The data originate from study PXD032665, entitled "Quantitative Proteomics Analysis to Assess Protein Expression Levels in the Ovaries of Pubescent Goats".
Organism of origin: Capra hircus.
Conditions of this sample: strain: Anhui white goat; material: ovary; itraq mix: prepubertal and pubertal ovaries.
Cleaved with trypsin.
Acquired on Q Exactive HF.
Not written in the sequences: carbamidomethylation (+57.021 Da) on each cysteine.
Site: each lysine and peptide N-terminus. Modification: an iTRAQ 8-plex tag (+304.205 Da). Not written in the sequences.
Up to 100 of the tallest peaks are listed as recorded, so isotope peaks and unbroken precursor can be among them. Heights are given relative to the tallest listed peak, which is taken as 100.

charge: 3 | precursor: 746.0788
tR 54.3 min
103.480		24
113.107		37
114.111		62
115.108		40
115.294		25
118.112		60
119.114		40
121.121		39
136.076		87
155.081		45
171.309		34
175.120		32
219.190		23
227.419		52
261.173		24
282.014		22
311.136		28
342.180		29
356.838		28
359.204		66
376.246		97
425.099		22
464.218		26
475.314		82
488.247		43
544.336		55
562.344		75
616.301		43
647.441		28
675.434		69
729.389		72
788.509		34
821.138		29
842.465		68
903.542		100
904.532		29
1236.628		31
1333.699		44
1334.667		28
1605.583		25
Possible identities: {"AVSLLDPGSSYLLQEPSR": "very strong"}
Mods: only the fixed ones
Chemical formula: C92[13C]7H162N25[15N]O32
Monoisotopic mass: 2235.2054 Da
Share of listed intensity explained: 77%
Cleavages seen: 13 of 17
Cleavage: one end was not made by the enzyme
Order not shown by the fragments: G8-Y11, P16-S17
Labelled peaks: 113.107 is reporter ion, 114.111 is reporter ion, 115.108 is reporter ion, 118.112 is reporter ion, 119.114 is reporter ion, 121.121 is reporter ion, 136.076 is immonium Y, 155.081 is int(PG), 175.120 is y1, 342.180 is y3-NH3, 359.204 is y3, 376.246 is b1, 475.314 is b2, 488.247 is y4, 544.336 is b3-H2O, 562.344 is b3, 616.301 is y5, 647.441 is a4, 675.434 is b4, 729.389 is y6, 788.509 is b5, 842.465 is y7, 903.542 is b6, 1236.628 is y11, 1333.699 is y12